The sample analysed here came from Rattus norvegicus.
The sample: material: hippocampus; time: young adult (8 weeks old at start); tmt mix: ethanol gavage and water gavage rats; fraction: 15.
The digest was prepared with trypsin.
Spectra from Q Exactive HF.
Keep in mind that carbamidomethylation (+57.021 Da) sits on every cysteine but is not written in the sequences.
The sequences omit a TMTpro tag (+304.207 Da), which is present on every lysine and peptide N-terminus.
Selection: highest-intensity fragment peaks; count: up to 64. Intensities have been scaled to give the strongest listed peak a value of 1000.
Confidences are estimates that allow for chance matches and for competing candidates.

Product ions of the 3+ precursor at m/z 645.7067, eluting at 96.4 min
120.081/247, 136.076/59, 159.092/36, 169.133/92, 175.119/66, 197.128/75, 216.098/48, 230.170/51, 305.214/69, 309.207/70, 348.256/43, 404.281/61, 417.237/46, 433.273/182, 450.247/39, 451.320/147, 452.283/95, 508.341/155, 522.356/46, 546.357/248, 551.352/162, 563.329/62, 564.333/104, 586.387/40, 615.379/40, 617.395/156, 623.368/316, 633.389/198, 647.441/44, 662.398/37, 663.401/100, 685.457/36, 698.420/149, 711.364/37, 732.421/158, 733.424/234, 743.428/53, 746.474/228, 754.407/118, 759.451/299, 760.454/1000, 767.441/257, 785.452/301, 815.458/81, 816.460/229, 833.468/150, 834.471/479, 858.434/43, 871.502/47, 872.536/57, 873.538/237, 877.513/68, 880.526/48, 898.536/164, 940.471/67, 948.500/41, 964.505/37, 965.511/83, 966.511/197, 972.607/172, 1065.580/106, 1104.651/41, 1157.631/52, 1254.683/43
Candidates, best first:
* QLADTMVLPVIQFR	99%
Mods: only the fixed ones | Molecular formula: C82[13C]7H148N20[15N]2O23S | Calculated mass: 1934.0984 Da | Precursor mass error: -0.1 ppm | Share of listed intensity explained: 22% | Bond coverage: 12 of 13 | Source protein: DCC-interacting protein 13-beta (Appl2, B4F779) | Protein's organism: Rattus norvegicus | Measured neutral mass: 1934.098 Da | Stretches of unproven order: Q12-F13
Matched peaks: 175.119: y1, 450.247: y3, 563.329: y4, 662.398: y5, 759.451: y6, 872.536: y7, 433.273: b1, 546.357: b2, 617.395: b3, 732.421: b4, 833.468: b5, 964.505: b6, 815.458: b5-H2O, 120.081: immonium F, 305.214: whole tag